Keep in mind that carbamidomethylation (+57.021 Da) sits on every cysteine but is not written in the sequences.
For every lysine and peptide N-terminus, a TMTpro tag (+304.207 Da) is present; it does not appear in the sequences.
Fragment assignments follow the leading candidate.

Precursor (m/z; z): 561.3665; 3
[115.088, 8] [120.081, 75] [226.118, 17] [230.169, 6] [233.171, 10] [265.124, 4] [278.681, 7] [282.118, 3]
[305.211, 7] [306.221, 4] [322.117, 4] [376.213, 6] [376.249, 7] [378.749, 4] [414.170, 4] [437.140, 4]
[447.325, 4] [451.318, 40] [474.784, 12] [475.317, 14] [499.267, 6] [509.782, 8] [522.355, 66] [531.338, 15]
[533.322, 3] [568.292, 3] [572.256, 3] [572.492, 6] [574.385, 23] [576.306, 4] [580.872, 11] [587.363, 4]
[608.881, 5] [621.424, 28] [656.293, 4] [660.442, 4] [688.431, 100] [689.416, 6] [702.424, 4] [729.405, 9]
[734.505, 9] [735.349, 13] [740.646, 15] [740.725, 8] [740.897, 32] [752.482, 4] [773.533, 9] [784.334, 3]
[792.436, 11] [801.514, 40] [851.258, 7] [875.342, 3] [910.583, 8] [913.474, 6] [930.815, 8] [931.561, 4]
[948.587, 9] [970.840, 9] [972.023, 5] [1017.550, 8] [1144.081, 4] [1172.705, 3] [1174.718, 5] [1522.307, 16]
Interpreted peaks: 451.318 = y1 | 522.355 = y2 | 621.424 = y3 | 734.505 = y4 | 376.249 = b1 | 475.317 = b2 | 574.385 = b3 | 688.431 = b4 | 801.514 = b5 | 948.587 = b6 | 931.561 = b6-NH3 | 447.325 = a2 | 120.081 = immonium F | 305.211 = intact tag
Call: AVVNIFLVAK - 0.99
Chemical formula: C68[13C]14H138N14[15N]4O18; Calculated monoisotopic mass: 1681.0788 Da; Cleavages seen: 9 of 9; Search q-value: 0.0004; Protein: Vesicular inhibitory amino acid transporter (SLC32A1, Q9H598); Position in protein: 380-389; Organism: Homo sapiens

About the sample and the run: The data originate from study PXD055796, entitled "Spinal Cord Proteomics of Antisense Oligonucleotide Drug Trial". The sample was sourced from Homo sapiens. Sample details: run type: fraction series; material: spinal cord tissue; extract: high-pH reversed-phase peptide fraction; fraction: 57. Digestion protease: trypsin. Fragmentation by HCD; spectra measured on Orbitrap Astral.